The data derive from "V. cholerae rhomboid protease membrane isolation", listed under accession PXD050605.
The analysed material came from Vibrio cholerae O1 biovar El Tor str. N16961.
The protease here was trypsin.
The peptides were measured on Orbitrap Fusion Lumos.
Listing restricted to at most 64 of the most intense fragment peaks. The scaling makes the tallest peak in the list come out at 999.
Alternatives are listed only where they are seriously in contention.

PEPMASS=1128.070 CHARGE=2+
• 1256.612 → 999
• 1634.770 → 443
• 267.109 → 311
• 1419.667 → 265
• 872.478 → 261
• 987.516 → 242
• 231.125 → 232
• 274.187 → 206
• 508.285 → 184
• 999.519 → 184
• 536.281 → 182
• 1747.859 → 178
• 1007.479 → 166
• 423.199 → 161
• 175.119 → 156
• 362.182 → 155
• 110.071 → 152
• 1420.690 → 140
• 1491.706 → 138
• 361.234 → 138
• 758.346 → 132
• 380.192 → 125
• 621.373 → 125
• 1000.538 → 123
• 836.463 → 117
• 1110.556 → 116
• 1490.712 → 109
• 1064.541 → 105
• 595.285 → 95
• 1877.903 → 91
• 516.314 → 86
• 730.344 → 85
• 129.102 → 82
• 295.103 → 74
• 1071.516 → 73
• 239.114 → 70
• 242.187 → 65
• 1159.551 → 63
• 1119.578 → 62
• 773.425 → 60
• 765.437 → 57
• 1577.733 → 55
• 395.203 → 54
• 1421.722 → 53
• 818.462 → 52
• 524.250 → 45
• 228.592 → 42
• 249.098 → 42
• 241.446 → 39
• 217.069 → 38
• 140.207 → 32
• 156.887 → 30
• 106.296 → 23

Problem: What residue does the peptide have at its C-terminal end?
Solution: Arginine, symbol R.

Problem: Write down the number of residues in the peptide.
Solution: 20 residues in total.

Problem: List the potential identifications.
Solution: IKHEIGSAYPGDDVQEIEVR 99%

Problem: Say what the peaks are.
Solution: 110.071 is H immonium, 175.119 is y(1), 239.114 is int HE-CO, 242.187 is b(2), 249.098 is int HE-H2O, 267.109 is int HE, 274.187 is y(2), 361.234 is b(3)-H2O, 362.182 is int HEI-H2O, 380.192 is int HEI, 395.203 is int KHE, 508.285 is b(4), 516.314 is y(4), 621.373 is b(5), 765.437 is b(7), 773.425 is y(6), 818.462 is b(8)-H2O, 836.463 is b(8), 872.478 is y(7), 987.516 is y(8), 999.519 is b(9), 1007.479 is y(18)^2+, 1071.516 is y(19)^2+, 1119.578 is p-NH3^2+, 1159.551 is y(10), 1256.612 is y(11), 1419.667 is y(12), 1490.712 is y(13), 1491.706 is y(13) isotope, 1577.733 is y(14), 1634.770 is y(15), 1747.859 is y(16)

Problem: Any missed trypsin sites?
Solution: The enzyme failed to cut after K2, giving a count of 1.

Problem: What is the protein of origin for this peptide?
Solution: Cell shape-determining protein MreB (mreB, H9L4S9), residues 218 to 237.

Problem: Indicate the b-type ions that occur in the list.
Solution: b2, b4, b5, b7, b8 and b9.

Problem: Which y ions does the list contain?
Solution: y1, y2, y4, y6, y7, y8, y10, y11, y12, y13, y14, y15, y16, y18 and y19.